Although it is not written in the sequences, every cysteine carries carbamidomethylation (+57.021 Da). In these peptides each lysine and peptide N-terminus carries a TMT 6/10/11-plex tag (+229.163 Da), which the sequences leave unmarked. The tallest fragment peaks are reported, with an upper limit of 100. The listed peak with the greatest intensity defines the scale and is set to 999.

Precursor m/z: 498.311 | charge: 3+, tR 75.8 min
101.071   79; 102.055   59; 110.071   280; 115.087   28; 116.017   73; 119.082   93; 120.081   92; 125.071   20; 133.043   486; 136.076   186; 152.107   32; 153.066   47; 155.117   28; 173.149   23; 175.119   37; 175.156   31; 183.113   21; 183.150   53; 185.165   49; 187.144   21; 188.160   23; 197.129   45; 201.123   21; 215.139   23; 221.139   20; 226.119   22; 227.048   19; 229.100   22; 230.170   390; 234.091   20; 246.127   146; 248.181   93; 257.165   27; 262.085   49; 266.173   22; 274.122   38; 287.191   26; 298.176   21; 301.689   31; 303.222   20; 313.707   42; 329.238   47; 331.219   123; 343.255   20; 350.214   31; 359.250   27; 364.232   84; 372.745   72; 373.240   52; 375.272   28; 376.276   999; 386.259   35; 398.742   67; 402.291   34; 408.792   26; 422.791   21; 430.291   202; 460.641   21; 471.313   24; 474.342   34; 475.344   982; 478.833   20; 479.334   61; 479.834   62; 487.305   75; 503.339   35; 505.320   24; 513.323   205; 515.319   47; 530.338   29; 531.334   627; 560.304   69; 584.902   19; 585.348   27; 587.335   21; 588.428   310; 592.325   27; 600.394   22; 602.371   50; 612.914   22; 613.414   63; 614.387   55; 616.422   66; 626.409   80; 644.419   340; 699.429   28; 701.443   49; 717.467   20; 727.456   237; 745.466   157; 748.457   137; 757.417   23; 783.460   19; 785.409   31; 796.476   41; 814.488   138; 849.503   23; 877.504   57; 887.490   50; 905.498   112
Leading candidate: TVTLTCLVK (confidence 0.99)
Formula: C61[13C]8H123N13[15N]2O18S
Theoretical neutral mass: 1491.9100 Da
Explained intensity: 66%
Order taken from the database: none
Labelled peaks: y1 at 376.276; y2 at 475.344; b3 at 531.334; imm(C(cam)) at 133.043; whole tag at 230.170; b4 at 644.419; y3 at 588.428; b5-H2O at 727.456; b3-H2O at 513.323; b2 at 430.291; b5 at 745.466; int CL-CO at 246.127; y4 at 748.457; b1 at 331.219; b6 at 905.498; b4-H2O at 626.409; a4 at 616.422; a6 at 877.504; b6-H2O at 887.490; int TC at 262.085; int TL-H2O at 197.129; int CL at 274.122; a3 at 503.339; a2 at 402.291; y1-NH3 at 359.250; int TL at 215.139; y5 at 849.503; int VT-H2O at 183.113; int TL-CO at 187.144; int VT at 201.123; int TC-CO at 234.091; a5 at 717.467; a1 at 303.222

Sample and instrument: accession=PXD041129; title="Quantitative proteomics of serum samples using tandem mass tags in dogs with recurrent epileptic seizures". The sample was prepared from Canis lupus. Experimental condition: material: serum. Proteolysis: trypsin. Note that the instrument was Q Exactive.